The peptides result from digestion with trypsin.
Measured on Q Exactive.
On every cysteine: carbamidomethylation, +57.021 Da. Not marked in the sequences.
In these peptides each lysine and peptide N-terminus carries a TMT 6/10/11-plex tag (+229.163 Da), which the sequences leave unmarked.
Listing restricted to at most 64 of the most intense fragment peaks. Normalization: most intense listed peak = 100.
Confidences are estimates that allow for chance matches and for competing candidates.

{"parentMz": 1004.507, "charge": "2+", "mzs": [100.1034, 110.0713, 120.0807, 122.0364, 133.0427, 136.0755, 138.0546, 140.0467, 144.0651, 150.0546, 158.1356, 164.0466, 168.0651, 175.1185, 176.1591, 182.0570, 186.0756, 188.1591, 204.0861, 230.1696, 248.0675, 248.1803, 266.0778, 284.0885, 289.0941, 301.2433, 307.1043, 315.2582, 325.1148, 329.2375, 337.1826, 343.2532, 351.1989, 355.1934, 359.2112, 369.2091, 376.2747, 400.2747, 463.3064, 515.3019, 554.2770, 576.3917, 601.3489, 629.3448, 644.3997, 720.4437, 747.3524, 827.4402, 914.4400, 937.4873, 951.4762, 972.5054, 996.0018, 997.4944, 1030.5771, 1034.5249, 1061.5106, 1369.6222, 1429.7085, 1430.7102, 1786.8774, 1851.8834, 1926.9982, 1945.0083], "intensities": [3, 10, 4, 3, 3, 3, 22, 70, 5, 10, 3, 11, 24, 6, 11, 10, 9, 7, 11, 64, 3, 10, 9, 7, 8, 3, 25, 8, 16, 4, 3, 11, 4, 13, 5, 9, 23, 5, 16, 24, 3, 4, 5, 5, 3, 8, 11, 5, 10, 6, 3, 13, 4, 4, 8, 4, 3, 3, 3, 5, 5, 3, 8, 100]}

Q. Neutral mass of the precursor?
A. Neutral mass = 2 × (m/z − 1.00728) = 2006.999 Da.

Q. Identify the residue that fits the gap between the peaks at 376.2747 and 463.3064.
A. The gap amounts to 87.0317; the matching residue is serine (S) at residue mass 87.0320.

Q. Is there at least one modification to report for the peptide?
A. Yes, record oxidation on M5.

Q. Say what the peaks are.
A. 376.2747 [y_1+ +K], 463.3064 [y_2+ +S], 576.3917 [y_3+ +I], 720.4437 [y_5+ +GS], 1030.5771 [y_7+ +FY], 747.3524 [y_11++], 343.2532 [b_1+ +L], 400.2747 [b_2+ +G], 515.3019 [b_3+ +D], 629.3448 [b_4+ +N], 1429.7085 [y_11-CH4SO+], 914.4400 [b_7-CH4SO+], 1061.5106 [b_8-CH4SO+], 315.2582 [a_1+], 601.3489 [a_4+], 972.5054 [parent-CH4SO++], 996.0018 [parent-NH3++], 120.0807 [imm(F)], 136.0755 [imm(Y)], 230.1696 [tag ion]

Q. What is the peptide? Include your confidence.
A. LGDNM[Oxidation]SDFYGSISK [0.99]

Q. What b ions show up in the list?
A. b1, b2, b3 and b4.